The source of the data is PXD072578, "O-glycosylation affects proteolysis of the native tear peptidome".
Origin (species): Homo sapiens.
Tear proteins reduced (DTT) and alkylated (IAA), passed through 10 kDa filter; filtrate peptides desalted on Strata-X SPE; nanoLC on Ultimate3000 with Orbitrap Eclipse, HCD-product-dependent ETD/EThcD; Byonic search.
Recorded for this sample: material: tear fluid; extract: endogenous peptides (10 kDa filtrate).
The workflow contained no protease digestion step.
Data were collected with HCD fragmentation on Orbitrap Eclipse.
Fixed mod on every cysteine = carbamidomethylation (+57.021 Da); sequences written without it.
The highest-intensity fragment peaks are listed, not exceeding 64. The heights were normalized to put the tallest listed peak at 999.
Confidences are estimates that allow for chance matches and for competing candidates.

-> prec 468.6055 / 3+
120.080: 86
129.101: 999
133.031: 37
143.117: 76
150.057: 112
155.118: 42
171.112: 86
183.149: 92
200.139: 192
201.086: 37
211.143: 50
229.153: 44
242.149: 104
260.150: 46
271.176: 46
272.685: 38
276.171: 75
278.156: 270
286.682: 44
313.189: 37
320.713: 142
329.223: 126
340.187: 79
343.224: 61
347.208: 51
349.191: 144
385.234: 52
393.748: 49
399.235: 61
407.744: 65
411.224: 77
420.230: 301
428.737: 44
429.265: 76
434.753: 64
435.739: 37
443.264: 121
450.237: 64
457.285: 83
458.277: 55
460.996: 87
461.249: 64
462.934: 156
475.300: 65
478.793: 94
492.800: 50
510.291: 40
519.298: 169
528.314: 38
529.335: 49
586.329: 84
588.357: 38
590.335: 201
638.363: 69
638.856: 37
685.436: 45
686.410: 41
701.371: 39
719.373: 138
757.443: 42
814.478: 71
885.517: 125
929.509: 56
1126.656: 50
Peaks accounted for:
* 120.080 = Imm-F
* 143.117 = AV-28 internal
* 150.057 = y1
* 171.112 = AV internal
* 183.149 = PL-28 internal
* 200.139 = KA internal
* 201.086 = EA internal
* 211.143 = PL internal
* 229.153 = b4-18(2+)
* 242.149 = AVA internal
* 260.150 = y5(2+)
* 271.176 = AAK internal
* 276.171 = b2
* 278.156 = y2
* 286.682 = b5(2+)
* 313.189 = AVAA internal
* 340.187 = PLE internal
* 343.224 = b6(2+)
* 347.208 = FKA internal
* 349.191 = y3
* 399.235 = b7-17(2+)
* 407.744 = b7(2+)
* 411.224 = APLE internal
* 420.230 = y4
* 434.753 = b8-17(2+)
* 443.264 = b8(2+)
* 457.285 = b4-18
* 458.277 = b4-17
* 462.934 = p-17(3+)
* 475.300 = b4
* 492.800 = b9(2+)
* 510.291 = PLEAV internal
* 519.298 = y5
* 528.314 = b10(2+)
* 590.335 = y6
* 638.363 = y12(2+)
* 685.436 = b6
* 701.371 = y7-18
* 719.373 = y7
* 814.478 = b7
* 885.517 = b8
* 929.509 = y9
* 1126.656 = b11
Leading candidate: KFKAPLEAVAAKM
How sure: almost certain
Alternatives: none found
Calculated monoisotopic mass: 1402.8006 Da | Bond coverage: 11 of 12 | From protein: Secretoglobin family 1D member 1 (SCGB1D1, O95968) | Species: Homo sapiens | Order taken from the database: K3-A4